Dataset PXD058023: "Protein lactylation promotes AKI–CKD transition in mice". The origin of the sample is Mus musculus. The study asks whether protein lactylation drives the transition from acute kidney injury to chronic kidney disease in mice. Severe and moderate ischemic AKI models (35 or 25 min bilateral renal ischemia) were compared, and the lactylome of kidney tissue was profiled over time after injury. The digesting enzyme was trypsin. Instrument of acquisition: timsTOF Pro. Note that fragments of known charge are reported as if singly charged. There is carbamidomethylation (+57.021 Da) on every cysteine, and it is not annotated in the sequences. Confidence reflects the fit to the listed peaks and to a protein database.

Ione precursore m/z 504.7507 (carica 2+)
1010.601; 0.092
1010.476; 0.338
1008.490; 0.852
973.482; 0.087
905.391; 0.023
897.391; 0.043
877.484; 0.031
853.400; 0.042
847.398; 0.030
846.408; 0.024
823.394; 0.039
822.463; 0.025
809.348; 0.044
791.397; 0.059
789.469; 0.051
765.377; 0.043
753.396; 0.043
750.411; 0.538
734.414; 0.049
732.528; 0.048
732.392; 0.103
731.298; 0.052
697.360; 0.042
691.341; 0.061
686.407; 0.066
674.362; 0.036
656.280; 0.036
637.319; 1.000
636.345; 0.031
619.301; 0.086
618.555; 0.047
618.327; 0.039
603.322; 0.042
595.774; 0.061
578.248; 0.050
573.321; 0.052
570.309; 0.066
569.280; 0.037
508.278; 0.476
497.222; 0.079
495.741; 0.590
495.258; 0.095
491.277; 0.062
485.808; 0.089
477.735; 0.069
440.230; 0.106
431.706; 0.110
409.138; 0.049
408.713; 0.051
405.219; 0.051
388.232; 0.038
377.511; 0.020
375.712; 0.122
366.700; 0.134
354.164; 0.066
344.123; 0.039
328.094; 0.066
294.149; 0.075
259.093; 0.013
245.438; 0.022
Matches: {"EELEK(+86.04)M(+15.99)K": "good, 85%"}
Modified residues: hydroxyisobutyrylation on K5 and oxidation on M6; Formula: C42H73N9O17S; Calculated monoisotopic mass: 1007.4845 Da; Intensity explained: 63%; Cleavages seen: 5 of 6; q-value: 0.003; Source protein: MICOS complex subunit Mic60 (Immt, Q8CAQ8); Protein's organism: Mus musculus; Neutral mass: 1007.487 Da; Order not fixed by the main ion series: M6-K7
Fragment assignments: 259.093 -> b_2 | 294.149 -> y_2 | 354.164 -> b_3-18 | 366.700 -> y_5-18^2+ | 375.712 -> y_5^2+ | 440.230 -> y_6^2+ | 495.741 -> prec-18^2+ | 508.278 -> y_3 | 573.321 -> y_4-64 | 619.301 -> y_4-18 | 637.319 -> y_4 | 686.407 -> y_5-64 | 732.392 -> y_5-18 | 750.411 -> y_5 | 1008.490 -> prec